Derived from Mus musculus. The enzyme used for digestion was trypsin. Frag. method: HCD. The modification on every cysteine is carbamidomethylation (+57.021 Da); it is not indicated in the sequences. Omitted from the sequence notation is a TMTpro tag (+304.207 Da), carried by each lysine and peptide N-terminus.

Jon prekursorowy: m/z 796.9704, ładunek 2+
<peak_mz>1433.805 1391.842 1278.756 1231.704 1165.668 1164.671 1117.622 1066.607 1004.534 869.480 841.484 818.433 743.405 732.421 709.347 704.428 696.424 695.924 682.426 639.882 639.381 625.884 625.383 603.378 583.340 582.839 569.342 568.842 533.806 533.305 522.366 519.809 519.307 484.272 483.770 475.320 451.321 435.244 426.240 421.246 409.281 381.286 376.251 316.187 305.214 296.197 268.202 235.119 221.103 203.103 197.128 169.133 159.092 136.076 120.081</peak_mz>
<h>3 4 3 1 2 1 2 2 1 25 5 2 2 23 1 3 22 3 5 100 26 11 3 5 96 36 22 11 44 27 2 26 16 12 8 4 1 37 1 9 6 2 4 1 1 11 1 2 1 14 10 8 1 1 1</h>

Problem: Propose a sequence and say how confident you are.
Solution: AVQEHPVVLLPS, very strong

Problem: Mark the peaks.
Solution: 203.103 y2, 296.197 int. PVV, 305.214 cleaved tag, 316.187 y3, 376.251 b1, 409.281 int. PVVL, 475.320 b2, 483.770 b6^2, 522.366 int. PVVLL, 533.305 b7^2, 582.839 b8^2, 603.378 b3, 639.381 b9^2, 695.924 b10^2, 704.428 a4, 732.421 b4, 841.484 a5, 869.480 b5, 1164.671 b8, 1165.668 b8 M+1

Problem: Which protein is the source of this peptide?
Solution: Dihydroxyacetone phosphate acyltransferase (Gnpat, P98192), residues 149 to 160.

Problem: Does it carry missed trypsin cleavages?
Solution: No missed cleavages.